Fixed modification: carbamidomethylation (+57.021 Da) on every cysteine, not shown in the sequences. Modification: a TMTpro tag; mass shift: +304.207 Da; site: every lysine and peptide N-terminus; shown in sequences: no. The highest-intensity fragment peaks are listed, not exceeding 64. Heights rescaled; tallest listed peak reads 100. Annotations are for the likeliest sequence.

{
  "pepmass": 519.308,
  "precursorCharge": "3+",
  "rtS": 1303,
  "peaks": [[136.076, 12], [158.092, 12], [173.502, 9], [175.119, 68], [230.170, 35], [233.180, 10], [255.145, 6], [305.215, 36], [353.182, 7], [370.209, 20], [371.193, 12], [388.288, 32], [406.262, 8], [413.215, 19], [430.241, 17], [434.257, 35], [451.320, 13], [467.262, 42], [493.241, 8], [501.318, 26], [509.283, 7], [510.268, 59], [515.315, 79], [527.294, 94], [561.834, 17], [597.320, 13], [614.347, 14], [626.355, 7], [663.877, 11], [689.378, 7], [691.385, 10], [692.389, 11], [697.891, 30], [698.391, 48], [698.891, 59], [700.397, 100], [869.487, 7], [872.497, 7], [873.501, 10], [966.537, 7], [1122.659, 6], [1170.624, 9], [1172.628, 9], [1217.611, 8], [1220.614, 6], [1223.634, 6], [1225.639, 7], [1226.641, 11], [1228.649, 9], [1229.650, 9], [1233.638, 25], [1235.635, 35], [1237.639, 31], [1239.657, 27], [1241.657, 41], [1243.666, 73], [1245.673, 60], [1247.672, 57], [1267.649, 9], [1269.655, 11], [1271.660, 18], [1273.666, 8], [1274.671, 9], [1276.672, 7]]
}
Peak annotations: 175.119 y1 +R, 430.241 y4 +PGT, 527.294 y5 +P, 1122.659 y7 +YK, 561.834 y7++, 434.257 b1 +E, 597.320 b2 +Y, 515.315 b3++ +K, 158.092 y1-NH3, 413.215 y4-NH3, 509.283 y5-H2O, 510.268 y5-NH3, 255.145 y5-H2O++, 406.262 a1, 353.182 internal PPGT, 136.076 Y immonium, 305.215 intact tag
Peptide candidates:
- EYKPPGTR - almost certain
PTMs: only the fixed ones | Molecular formula: C58[13C]14H116N14[15N]4O19 | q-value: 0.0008 | Taxon: Rattus norvegicus | Measured neutral mass: 1554.902 Da

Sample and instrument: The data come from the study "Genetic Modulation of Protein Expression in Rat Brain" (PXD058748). The sample was taken from Rattus norvegicus. Sample conditions: material: whole brain. Digestion was done with trypsin. Instrument used: Orbitrap Fusion. Fragmentation used: HCD.